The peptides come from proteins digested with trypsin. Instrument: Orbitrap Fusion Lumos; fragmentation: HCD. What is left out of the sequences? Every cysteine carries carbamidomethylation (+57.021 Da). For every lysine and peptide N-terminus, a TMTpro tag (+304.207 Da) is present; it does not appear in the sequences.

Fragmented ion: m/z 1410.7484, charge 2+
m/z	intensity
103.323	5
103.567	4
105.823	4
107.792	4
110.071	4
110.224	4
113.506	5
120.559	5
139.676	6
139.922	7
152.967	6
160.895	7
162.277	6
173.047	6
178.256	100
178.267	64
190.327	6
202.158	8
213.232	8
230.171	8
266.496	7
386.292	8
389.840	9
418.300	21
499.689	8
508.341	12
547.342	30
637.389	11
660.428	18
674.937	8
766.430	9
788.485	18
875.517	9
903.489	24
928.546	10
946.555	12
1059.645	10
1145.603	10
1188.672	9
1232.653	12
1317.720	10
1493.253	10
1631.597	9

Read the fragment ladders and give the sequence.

With a charge of 2+, the precursor at m/z 1410.7484 amounts to 2819.482 Da as a neutral molecule.

Series: y; read from: C-terminus; start: water plus a proton (19.018):
y2 508.341: +489.323 = perhaps G + K(+304.21) (order unknown)
y3 637.389: +129.048 = E
y4 766.430: +129.041 = E
y5 903.489: +137.059 = H
y7 1145.603: +242.114 = perhaps E + L/I, or N + Q (order unknown)
y8 1232.653: +87.050 = S
The whole peptide (MH+) lies 1587.84 above the last y ion, matching a gap that this step does not resolve

b series, read from the N-terminus, beginning at a proton (1.007):
b1 418.300: +417.293 = L/I with the terminal +304.21
b2 547.342: +129.042 = E
b3 660.428: +113.086 = L/I
b4 788.485: +128.057 = Q
b5 875.517: +87.032 = S
b6 946.555: +71.038 = A
b7 1059.645: +113.090 = L/I
b8 1188.672: +129.027 = E
b9 1317.720: +129.048 = E

From b 1317.720, y 1232.653 and the neutral mass: 271.12 = perhaps D + R (order unknown)

That gives LELQSALEE<271.12>S<242.114>HEE<489.323>; these steps do not settle the rest. Read L as L or I.

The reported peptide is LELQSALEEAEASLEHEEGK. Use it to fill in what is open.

Gap 271.12 -> AEA (271.117)
Gap 242.114 -> LE (242.127)
Gap 489.323 -> GK(+304.21) (489.324)
Whole peptide: calculated 2819.469 Da, measured 2819.482.

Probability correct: 0.99
Labelled peaks:
H immonium 110.07
b1 418.30
y2 508.34
b2 547.34
y3 637.39
b3 660.43
y4 766.43
b4 788.49
b5 875.52
y5 903.49
b6-H2O 928.55
b6 946.56
b7 1059.65
y7 1145.60
b8 1188.67
y8 1232.65
b9 1317.72